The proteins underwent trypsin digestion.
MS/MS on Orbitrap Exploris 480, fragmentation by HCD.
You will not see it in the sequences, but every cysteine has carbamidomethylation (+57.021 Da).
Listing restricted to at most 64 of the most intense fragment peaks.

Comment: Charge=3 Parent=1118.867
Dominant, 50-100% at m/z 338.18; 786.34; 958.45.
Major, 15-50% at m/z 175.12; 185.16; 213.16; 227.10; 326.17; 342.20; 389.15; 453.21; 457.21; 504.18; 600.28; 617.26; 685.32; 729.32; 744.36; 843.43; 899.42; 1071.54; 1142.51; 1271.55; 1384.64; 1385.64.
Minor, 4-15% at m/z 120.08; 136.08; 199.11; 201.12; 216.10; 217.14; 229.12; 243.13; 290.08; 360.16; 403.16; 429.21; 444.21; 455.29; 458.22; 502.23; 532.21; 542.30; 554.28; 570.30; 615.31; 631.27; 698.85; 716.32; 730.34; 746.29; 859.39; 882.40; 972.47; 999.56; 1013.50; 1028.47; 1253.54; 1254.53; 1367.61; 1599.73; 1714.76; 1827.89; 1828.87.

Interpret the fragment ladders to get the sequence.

At charge 3+, a precursor m/z of 1118.867 gives a neutral mass of 3353.579 Da.

The y series is read from the C-terminus and starts from water plus a proton (19.018):
y1 175.12: +156.10 = R
y2 338.18: +163.06 = Y
y3 453.21: +115.03 = D
y4 600.28: +147.07 = F
y5 729.32: +129.04 = E
y6 786.34: +57.02 = G
y7 899.42: +113.08 = L/I
y8 1028.47: +129.05 = E
y9 1142.51: +114.04 = N
y10 1271.55: +129.04 = E
y11 1384.64: +113.09 = L/I
y13 1599.73: +215.09 = possibly N + T, or Q + S
y14 1714.76: +115.03 = D
End of the y ladder to MH+: 1639.83 = a gap, not read here

b ions, from the N-terminus, starting at a proton (1.007):
b2 213.16: +212.15 = possibly L/I + V
b3 342.20: +129.04 = E
b4 455.29: +113.09 = L/I
b5 615.31: +160.02 = C(+57.02)
b6 744.36: +129.05 = E
b7 843.43: +99.07 = V
b8 958.45: +115.02 = D
b9 1071.54: +113.09 = L/I

b 1071.54 plus y 1714.76 differs from the neutral mass plus two protons by 569.29 = a gap, not read here

Combined: [212.15 Da]ELCEVDL[569.29 Da]D[215.09 Da]LENELGEFDYR. These steps give only the mass of each gap. L is written for L/I.

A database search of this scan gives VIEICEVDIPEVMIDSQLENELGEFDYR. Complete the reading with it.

VI accounts for the 212.15 gap (calc. 212.152).
PEVMI accounts for the 569.29 gap (calc. 569.288).
SQ accounts for the 215.09 gap (calc. 215.091).
Peptide mass: 3353.568 Da (calculated).

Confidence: firm, 99%
Peak labels: 338.18 = y2, 786.34 = y6, 958.45 = b8, 1271.55 = y10, 1142.51 = y9, 899.42 = y7, 1071.54 = b9, 342.20 = b3, 600.28 = y4, 326.17 = int. DIP, 227.10 = int. PE, 1385.64 = y11 iso1, 1384.64 = y11, 504.18 = int. CEVD, 213.16 = b2, 175.12 = y1, 685.32 = int. PEVMID, 453.21 = y3, 185.16 = a2, 457.21 = int. PEVM, 744.36 = b6, 843.43 = b7, 389.15 = int. CEV, 729.32 = y5, 570.30 = int. PEVMI, 1028.47 = y8, 290.08 = int. CE, 502.23 = int. ICEV, 455.29 = b4, 1714.76 = y14, 403.16 = int. EIC, 1599.73 = y13, 1254.53 = y10-17, 120.08 = imm(F), 243.13 = int. IE, 1253.54 = y10-18, 229.12 = int. EV, 199.11 = int. PE-28, 360.16 = int. EVM, 615.31 = b5, 136.08 = imm(Y), 882.40 = y7-17, 1367.61 = y11-17, 444.21 = int. IDSQ, 216.10 = int. SQ, 201.12 = int. EV-28, 532.21 = int. EICE